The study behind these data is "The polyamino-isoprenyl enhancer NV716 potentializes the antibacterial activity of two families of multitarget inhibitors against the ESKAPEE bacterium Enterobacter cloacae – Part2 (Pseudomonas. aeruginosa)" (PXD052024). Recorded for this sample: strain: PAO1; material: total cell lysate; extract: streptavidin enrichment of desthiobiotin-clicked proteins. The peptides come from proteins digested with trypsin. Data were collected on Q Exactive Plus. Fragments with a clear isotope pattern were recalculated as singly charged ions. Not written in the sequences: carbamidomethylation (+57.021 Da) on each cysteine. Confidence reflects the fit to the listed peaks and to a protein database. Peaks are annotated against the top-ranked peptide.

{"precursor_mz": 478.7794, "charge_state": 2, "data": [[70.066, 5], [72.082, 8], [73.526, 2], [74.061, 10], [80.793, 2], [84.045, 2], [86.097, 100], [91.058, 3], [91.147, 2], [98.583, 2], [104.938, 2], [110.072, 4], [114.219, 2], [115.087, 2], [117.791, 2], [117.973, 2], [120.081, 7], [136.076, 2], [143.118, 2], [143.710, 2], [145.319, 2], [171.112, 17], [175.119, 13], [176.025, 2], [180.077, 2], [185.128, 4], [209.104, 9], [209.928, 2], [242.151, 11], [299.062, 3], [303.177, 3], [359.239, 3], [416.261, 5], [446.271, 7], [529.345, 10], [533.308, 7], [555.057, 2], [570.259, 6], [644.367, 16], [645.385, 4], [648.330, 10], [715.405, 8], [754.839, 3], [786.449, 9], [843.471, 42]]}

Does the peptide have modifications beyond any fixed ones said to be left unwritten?
No modifications to list.

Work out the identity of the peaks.
- y1 +R, 175.119
- y2 +Q, 303.177
- y3 +L, 416.261
- y4 +L, 529.345
- y5 +D, 644.367
- y6 +A, 715.405
- y7 +A, 786.449
- y8 +G, 843.471
- b2 +LG, 171.112
- b3 +A, 242.151
- a2, 143.118
- immonium Q-NH3, 84.045
- immonium L/I, 86.097

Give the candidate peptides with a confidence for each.
LGAADLLQR
Estimated confidence: very strong, 99%
Lower-ranked matches: none

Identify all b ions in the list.
b2 and b3.